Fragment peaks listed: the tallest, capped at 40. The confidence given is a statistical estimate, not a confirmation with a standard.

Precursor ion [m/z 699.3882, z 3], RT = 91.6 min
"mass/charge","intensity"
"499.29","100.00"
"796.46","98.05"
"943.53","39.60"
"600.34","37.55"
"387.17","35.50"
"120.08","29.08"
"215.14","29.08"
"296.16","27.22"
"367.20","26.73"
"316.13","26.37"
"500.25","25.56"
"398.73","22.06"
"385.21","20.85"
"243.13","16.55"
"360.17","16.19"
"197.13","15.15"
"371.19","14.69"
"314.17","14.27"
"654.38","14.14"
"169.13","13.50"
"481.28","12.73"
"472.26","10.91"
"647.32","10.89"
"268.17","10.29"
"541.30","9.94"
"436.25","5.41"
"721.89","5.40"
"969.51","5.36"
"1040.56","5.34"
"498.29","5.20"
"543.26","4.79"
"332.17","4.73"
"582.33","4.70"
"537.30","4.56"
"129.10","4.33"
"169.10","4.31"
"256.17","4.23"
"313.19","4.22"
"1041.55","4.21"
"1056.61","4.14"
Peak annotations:
y5+ 499.29
y6+ 600.34
y8+ 796.46
y8++ 398.73
y9+ 943.53
y9++ 472.26
y10+ 1056.61
y14++ 721.89
b2+ 243.13
b3+ 314.17
b4+ 385.21
b5+ 498.29
b7+ 654.38
b10+ 969.51
y1-H2O+ 129.10
y5-H2O+ 481.28
y6-H2O+ 582.33
b3-H2O+ 296.16
b4-H2O+ 367.20
b6-H2O+ 537.30
a2+ 215.14
internal PA 169.10
internal VP-CO 169.13
internal VP 197.13
internal IAA 256.17
internal VPA 268.17
internal AALG 313.19
internal PAM(ox) 316.13
internal M(ox)AL 332.17
internal PAM(ox)A 387.17
internal PAM(ox)AL 500.25
internal PAM(ox)ALF 647.32
immonium F 120.08
Best candidate: EIAALGVPAM(ox)ALFPVTPPSAK
Chance of being right: 99%
Modified residues: oxidation on M10; Share of listed intensity explained: 92%; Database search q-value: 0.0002; Protein: Delta-aminolevulinic acid dehydratase (THSYN_25610, A0A2K8UEM3); Protein positions: 75-95

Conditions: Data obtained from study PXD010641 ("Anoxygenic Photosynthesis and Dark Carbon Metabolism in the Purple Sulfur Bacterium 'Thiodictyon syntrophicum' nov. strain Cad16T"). In terms of species, the sample is from Candidatus Thiodictyon syntrophicum str. Cad16. Conditions of this sample: strain: Cad16T; genome: GCA_002813775.1; material: cells from in situ dialysis bag culture; medium: autotrophic Pfennig's medium II; setting: Lake Cadagno chemocline, in situ. The digesting enzyme was trypsin. Mass spectrometer: Q Exactive. Fragmentation method: HCD.